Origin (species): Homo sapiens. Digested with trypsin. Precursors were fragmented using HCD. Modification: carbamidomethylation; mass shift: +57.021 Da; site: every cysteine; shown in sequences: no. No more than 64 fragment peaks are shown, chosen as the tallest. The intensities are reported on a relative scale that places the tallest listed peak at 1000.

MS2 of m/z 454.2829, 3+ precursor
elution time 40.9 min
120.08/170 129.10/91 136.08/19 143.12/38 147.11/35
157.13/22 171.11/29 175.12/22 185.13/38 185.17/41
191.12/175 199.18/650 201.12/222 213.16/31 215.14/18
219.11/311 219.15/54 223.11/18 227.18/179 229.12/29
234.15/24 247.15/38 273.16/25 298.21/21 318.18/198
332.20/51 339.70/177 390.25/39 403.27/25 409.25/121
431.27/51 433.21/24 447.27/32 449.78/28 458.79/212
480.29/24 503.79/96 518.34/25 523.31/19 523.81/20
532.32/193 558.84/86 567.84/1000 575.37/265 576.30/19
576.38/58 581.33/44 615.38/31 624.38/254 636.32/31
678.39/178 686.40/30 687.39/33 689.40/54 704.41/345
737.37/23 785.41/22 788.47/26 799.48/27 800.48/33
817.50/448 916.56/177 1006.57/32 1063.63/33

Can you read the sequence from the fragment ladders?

The precursor appears at m/z 454.2829 with charge 3+; its neutral mass is 1359.827 Da.

y ladder, read from the C-terminal end, beginning with water plus a proton (19.018):
y1 147.11: +128.09 = K
y2 234.15: +87.04 = S
y3 390.25: +156.10 = R
y4 518.34: +128.09 = K
y5 575.37: +57.03 = G
y6 704.41: +129.04 = E
y7 817.50: +113.09 = L/I
y8 916.56: +99.06 = V
y9 1063.63: +147.07 = F
Step from the last y ion to MH+: 297.20 = a gap, not read here

b ladder (N-terminus first), start = proton (1.007):
b2 227.18: +226.17 = tentatively L/I + L/I
b3 298.21: +71.03 = A

From these steps alone: (226.17 Da)AFVLEGKRSK. Leu and Ile weigh the same, so both are written L.

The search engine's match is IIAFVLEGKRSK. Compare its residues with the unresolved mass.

- II: calculated 226.168, observed 226.17
Whole peptide: calculated 1359.824 Da, measured 1359.827.

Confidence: confident, 99%
Annotation: 567.84 is y10++ | 199.18 is a2 | 817.50 is y7 | 704.41 is y6 | 219.11 is internal AF | 575.37 is y5 | 624.38 is y11++ | 458.79 is y8++ | 318.18 is internal AFV | 532.32 is y9++ | 227.18 is b2 | 916.56 is y8 | 191.12 is internal AF-CO | 120.08 is imm F | 409.25 is y7++ | 129.10 is y1-H2O | 558.84 is y10-H2O++ | 431.27 is internal IAFV | 332.20 is internal IAF | 185.17 is internal VL-CO | 390.25 is y3 | 185.13 is internal IA | 247.15 is internal FV | 147.11 is y1 | 800.48 is y7-NH3 | 1063.63 is y9 | 615.38 is y11-H2O++ | 213.16 is internal VL | 686.40 is y6-H2O | 449.78 is y8-H2O++ | 799.48 is y7-H2O | 518.34 is y4 | 234.15 is y2 | 157.13 is internal IA-CO | 298.21 is b3 | 523.81 is y9-NH3++ | 523.31 is y9-H2O++